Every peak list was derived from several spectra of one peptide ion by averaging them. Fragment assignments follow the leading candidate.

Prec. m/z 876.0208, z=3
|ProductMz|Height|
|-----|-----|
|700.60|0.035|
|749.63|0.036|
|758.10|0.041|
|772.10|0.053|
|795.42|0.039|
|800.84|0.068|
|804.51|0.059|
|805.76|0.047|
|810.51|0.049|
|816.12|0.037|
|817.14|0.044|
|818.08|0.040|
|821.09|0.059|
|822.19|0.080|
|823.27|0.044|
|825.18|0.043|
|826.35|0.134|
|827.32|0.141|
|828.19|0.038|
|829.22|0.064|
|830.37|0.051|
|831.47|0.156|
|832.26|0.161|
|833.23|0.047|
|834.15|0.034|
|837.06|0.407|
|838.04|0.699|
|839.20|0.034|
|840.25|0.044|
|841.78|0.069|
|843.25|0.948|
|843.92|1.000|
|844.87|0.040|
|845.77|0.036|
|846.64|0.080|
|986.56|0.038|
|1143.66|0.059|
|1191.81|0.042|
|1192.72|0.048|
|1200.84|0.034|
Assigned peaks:
* 838.04 = y20 3+
* 827.32 = b20 3+
* 1143.66 = y19-H3PO4 2+
* 832.26 = y20-H2O 3+
* 772.10 = b13-H3PO4 2+
* 843.25 = parent-H3PO4 3+
Best match: NKYNHNKDDS[Phospho]DNDDYFNKGDK 85%; else none of these 15%
Mods: phosphorylation on S10; Formula: C106H153N32O45P; Matched intensity: 40%

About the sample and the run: Material from Plasmodium falciparum was analysed. For these spectra the fragmentation method was CID. Low-resolution MS/MS; allow 0.5 m/z on fragment masses.